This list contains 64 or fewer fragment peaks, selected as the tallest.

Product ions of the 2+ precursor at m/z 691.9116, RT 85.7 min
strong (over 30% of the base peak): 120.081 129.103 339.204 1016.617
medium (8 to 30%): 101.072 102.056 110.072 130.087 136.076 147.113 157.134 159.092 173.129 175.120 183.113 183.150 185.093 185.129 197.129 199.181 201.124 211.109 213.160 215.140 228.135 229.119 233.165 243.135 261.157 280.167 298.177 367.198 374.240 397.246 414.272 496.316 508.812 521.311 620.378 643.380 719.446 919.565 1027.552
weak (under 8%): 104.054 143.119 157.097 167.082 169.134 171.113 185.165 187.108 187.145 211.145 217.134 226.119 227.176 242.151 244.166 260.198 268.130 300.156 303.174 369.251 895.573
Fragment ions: 129.103 is y(1)-H2O | 339.204 is a(4) | 120.081 is F immonium | 1016.617 is y(9) | 397.246 is int VPSI | 521.311 is y(4) | 147.113 is y(1) | 298.177 is int PSI | 620.378 is y(5) | 261.157 is y(2) | 719.446 is y(6) | 496.316 is int PSIVV | 280.167 is int PSI-H2O | 130.087 is y(1)-NH3 | 643.380 is int PSIVVF | 367.198 is b(4) | 183.113 is a(2) | 919.565 is y(8) | 508.812 is y(9) 2+ | 101.072 is Q immonium | 374.240 is y(3) | 211.109 is b(2) | 268.130 is b(3)
Putative peptide: (pyro)-QVGVPSIVVFLNK
Conf.: high, 99%
Modifications: cyclisation to pyroglutamate on the N-terminus
Formula: C66H107N15O17
Monoisotopic mass: 1381.7969 Da
Backbone bonds with an ion: 10 of 12
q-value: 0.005
Observed mass: 1381.809 Da

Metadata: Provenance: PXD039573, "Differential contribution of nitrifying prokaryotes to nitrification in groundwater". Experimental condition: material: groundwater filter biomass (0.2 µm); setting: karstic carbonate rock aquifer groundwater; extract: phenol-chloroform protein extract, in-gel tryptic digest. The digesting enzyme was trypsin. Fragmentation by HCD; spectra measured on Q Exactive HF.